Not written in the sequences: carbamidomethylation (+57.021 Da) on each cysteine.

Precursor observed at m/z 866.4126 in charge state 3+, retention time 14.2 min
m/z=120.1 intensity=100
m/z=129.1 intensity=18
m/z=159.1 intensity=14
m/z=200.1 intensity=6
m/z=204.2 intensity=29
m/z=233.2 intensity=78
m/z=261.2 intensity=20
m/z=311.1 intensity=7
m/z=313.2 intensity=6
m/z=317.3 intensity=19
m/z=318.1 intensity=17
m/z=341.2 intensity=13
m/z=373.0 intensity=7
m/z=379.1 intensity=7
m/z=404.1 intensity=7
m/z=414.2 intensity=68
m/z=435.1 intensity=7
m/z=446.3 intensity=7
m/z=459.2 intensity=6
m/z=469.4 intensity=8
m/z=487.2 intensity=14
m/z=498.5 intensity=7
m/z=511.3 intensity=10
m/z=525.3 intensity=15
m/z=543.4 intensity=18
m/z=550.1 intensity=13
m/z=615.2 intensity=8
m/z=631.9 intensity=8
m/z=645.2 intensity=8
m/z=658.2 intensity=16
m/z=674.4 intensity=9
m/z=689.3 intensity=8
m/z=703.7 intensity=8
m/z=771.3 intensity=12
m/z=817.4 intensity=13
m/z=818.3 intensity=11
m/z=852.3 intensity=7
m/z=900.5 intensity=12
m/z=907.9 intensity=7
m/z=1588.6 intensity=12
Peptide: FLGETDFAKGEWCGVELDEPLGK
Confidence: 0.90
Other possibilities: none
Modifications: only the fixed ones
Elemental formula: C117H173N27O38S
Calculated monoisotopic mass: 2596.2156 Da
Precursor mass error: +0.2 ppm
Bonds covered: 9 of 22
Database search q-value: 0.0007
Precursor neutral mass: 2596.216 Da
Order not fixed by the main ion series: G3-K9, G10-V15, E16-L17, G22-K23
Identified fragments: 120.1 immonium F, 233.2 a(2), 414.2 y(4), 204.2 y(2), 261.2 b(2), 317.3 y(3), 129.1 y(1)-H2O, 543.4 y(5), 658.2 y(6), 525.3 y(5)-H2O, 159.1 immonium W, 817.4 y(22)^3+, 1588.6 y(14), 900.5 y(8), 771.3 y(7) or b(13)^2+, 645.2 b(6)-H2O

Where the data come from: Cell line lysates digested to peptides, analysed on an Orbitrap Fusion Lumos; includes stable isotope labelled and PRM assays; these runs are reprocessed search results. Digestion of the proteins employed trypsin. The instrument was Orbitrap Fusion Lumos. Fragment masses are of low resolution, good to about 0.5 m/z.